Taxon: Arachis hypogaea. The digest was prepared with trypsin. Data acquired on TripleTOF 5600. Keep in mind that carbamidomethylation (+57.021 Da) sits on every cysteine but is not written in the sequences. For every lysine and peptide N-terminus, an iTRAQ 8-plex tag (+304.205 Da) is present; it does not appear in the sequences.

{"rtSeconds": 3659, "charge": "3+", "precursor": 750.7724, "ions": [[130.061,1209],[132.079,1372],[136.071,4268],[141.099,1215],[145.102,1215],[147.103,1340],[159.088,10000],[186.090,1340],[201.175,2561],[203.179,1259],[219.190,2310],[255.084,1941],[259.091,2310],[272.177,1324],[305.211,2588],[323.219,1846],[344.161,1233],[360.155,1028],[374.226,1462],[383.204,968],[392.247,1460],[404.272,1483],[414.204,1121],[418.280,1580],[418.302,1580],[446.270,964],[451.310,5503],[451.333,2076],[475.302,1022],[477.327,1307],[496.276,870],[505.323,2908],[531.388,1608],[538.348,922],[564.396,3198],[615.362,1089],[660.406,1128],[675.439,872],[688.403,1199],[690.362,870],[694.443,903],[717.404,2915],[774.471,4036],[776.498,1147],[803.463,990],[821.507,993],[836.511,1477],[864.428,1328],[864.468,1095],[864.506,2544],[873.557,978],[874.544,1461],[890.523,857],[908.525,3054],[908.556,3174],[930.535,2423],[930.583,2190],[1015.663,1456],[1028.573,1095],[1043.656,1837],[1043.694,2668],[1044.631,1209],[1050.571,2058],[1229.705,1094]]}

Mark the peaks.
y1 = 451.310, y2 = 564.396, y4 = 821.507, y5 = 908.525, b1 = 418.302, b2 = 531.388, b4 = 774.471, b7 = 1043.656, b8 = 1229.705, y3-18 = 675.439, y5-18 = 890.523, tag ion = 305.211

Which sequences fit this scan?
1) LLQDVGLWISQEIK: confident, 99%